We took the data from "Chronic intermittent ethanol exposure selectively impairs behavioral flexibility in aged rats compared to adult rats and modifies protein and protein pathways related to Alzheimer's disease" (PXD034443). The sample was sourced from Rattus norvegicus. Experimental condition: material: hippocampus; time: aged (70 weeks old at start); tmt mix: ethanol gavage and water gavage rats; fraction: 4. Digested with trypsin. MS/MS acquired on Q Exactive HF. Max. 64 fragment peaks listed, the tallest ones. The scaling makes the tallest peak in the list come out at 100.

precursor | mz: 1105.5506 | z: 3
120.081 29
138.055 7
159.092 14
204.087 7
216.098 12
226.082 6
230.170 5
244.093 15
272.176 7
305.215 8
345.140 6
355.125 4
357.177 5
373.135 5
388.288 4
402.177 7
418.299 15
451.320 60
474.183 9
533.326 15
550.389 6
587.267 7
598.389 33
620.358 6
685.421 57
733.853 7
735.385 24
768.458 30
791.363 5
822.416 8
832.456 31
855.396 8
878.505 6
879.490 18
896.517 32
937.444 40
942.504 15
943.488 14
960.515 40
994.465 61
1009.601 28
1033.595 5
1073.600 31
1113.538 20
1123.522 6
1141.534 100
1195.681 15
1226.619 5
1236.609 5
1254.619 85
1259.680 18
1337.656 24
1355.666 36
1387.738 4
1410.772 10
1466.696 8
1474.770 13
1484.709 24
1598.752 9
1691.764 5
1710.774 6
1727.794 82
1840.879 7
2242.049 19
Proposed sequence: (+304.21)-IDSDSDGFLTENELSQWIQM(+15.99)SFK(+304.21)
Probability: 99%
Precursor mass error: -0.3 ppm | Share of listed intensity explained: 92% | Bond coverage: 22 of 22 | Species: Rattus norvegicus | Order not shown by the fragments: none
Assigned peaks:
120.08,immonium F
159.09,immonium W
216.10,SQ internal
226.08,EN-H2O internal
244.09,EN internal
305.22,whole tag
345.14,TEN internal
355.13,ENE-H2O internal
357.18,NEL internal
373.14,ENE internal
402.18,SQW internal
418.30,b1
451.32,y1
474.18,TENE internal
533.33,b2
598.39,y2
620.36,b3
685.42,y3
735.39,b4
768.46,y4-CH4SO
822.42,b5
832.46,y4
896.52,y5-CH4SO
937.44,b6
942.50,y5-H2O
943.49,y5-NH3
960.52,y5
994.47,b7
1009.60,y6-CH4SO
1073.60,y6
1113.54,a8
1123.52,b8-H2O
1141.53,b8
1195.68,y7-CH4SO
1226.62,a9
1236.61,b9-H2O
1254.62,b9
1259.68,y7
1337.66,b10-H2O
1355.67,b10
1387.74,y8
1410.77,y9-CH4SO
1466.70,b11-H2O
1474.77,y9
1484.71,b11
1598.75,b12
1710.77,b13-NH3
1727.79,b13
1840.88,b14
2242.05,b17